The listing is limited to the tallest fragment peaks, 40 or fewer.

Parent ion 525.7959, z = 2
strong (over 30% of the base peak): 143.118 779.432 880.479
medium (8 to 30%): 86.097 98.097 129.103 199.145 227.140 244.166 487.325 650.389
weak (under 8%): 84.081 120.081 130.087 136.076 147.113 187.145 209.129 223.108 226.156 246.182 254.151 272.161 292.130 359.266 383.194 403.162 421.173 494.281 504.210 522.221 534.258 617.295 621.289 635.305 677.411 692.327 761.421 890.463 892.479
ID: [Acetyl]-KTEILNYK [0.99]
PTMs: acetylation on the N-terminus | Calculated monoisotopic mass: 1049.5757 Da | Mass error: +1.5 ppm | Neutral mass: 1049.577 Da | Order taken from the database: I4-Y7
Labelled peaks:
143.118	a1
880.479	y7
779.432	y6
650.389	y5
86.097	imm(L/I)
129.103	y1-H2O
244.166	a2
147.113	y1
761.421	y6-H2O
254.151	b2-H2O
272.161	b2
84.081	imm(K-NH3)
383.194	b3-H2O
130.087	y1-NH3
136.076	imm(Y)

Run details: Species of origin: Borreliella burgdorferi. Experimental condition: run type: fraction series; strain: B31-5A4; extract: total proteome, high pH reversed-phase fractionation; fraction: fraction 13.